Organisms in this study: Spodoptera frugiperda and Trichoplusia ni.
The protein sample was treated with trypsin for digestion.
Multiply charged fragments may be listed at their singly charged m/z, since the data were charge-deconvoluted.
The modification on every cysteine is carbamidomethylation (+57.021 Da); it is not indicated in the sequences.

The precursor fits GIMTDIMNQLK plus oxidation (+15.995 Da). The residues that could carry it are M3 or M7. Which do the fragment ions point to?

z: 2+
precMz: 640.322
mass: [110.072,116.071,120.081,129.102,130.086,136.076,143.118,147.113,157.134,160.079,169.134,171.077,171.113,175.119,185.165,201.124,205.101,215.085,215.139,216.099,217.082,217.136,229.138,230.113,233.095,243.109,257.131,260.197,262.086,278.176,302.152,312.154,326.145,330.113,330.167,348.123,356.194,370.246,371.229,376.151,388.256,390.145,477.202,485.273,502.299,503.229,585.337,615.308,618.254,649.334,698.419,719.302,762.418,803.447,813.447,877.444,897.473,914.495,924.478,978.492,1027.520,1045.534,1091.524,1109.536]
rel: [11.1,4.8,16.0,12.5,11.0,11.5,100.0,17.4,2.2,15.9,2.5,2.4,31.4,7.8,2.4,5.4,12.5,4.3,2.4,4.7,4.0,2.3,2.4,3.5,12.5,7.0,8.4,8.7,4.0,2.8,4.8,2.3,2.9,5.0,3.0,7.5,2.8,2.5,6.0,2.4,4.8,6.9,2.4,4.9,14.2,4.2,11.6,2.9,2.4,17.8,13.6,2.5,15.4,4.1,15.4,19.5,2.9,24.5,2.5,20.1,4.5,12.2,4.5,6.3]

The location is M7: GIMTDIM(ox)NQLK. On the basis of y5 at 649.334, y7 at 877.444 and y8 at 978.492, the site that fits is M7, not M3.

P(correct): 99%
Peak assignments: 129.102: y1-H2O, 130.086: y1-NH3, 143.118: a2, 147.113: y1, 171.113: b2, 205.101: MT-CO internal, 215.085: MT-H2O internal, 217.082: TD internal, 233.095: MT internal, 243.109: NQ internal, 260.197: y2, 262.086: M(ox)N internal, 302.152: b3, 312.154: TDI-H2O internal, 330.113: MTD-H2O internal, 330.167: TDI internal, 348.123: MTD internal, 356.194: NQL internal, 370.246: y3-H2O, 371.229: y3-NH3, 376.151: DIM(ox) internal, 388.256: y3, 390.145: M(ox)NQ internal, 477.202: TDIM(ox) internal, 485.273: y4-NH3, 502.299: y4, 503.229: IM(ox)NQ internal, 585.337: y5-CH4SO, 649.334: y5, 698.419: y6-CH4SO, 762.418: y6, 813.447: y7-CH4SO, 877.444: y7, 914.495: y8-CH4SO, 978.492: y8, 1045.534: y9-CH4SO, 1091.524: y9-H2O, 1109.536: y9